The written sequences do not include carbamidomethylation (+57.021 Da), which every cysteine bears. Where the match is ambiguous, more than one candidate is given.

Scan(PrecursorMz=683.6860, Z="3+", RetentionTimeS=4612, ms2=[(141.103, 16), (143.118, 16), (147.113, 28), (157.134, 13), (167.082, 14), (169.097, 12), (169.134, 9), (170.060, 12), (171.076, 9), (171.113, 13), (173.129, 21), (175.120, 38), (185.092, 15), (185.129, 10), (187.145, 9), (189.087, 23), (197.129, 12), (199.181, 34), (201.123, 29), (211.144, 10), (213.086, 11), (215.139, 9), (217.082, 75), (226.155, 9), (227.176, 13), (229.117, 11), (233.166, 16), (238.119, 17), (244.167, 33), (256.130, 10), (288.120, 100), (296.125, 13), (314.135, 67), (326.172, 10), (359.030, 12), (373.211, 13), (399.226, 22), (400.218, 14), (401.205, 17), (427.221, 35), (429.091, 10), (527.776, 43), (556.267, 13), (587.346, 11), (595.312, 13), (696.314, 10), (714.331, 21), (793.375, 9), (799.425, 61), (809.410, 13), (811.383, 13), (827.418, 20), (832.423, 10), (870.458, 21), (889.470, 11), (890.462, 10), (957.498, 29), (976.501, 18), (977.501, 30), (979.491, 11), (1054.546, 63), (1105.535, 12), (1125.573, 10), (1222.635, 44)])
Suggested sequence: SEALPTDLPAPSAPDLTEPK, firm
Modifications: none | Calculated monoisotopic mass: 2048.0314 Da | Precursor error: +2.3 ppm | Backbone bonds with an ion: 14 of 19 | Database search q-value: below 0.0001 | From protein: Glucosidase 2 subunit beta (PRKCSH, P14314) | Protein positions: 282-301 | Taxon: Homo sapiens | Observed mass: 2048.036 Da | Residues whose order the peaks leave open: S1-E2, P5-D7, P14-D15, L16-T17
Ion assignments: 141.103 (PA-CO internal), 147.113 (y1), 157.134 (AL-CO internal), 167.082 (PS-H2O internal), 169.097 (PA internal), 185.092 (PS internal), 185.129 (AL internal), 187.145 (LT-CO internal), 189.087 (a2), 197.129 (LT-H2O internal), 211.144 (LP internal), 213.086 (PD internal), 215.139 (LT internal), 217.082 (b2), 226.155 (y2-H2O), 229.117 (y4-NH3 2+), 238.119 (APS-H2O internal), 244.167 (y2), 256.130 (APS internal), 288.120 (b3), 296.125 (PTD-H2O internal), 314.135 (PTD internal), 326.172 (DLP internal), 373.211 (y3), 400.218 (y7 2+), 401.205 (b4), 427.221 (y8-NH3 2+), 527.776 (y10 2+), 556.267 (PDLTE internal), 587.346 (y5), 595.312 (PTDLPA internal), 696.314 (b7-H2O), 714.331 (b7), 799.425 (y7), 809.410 (b8-H2O), 827.418 (b8), 870.458 (y8), 957.498 (y9), 977.501 (b10-H2O), 1054.546 (y10), 1125.573 (y11), 1222.635 (y12)

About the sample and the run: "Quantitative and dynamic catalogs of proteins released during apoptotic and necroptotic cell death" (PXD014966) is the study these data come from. Biological source: Homo sapiens. Sample conditions: treatment: vehicle (DMSO); time: 7 h; method: label-free. Enzyme used for proteolysis: trypsin. The spectra were recorded with HCD fragmentation.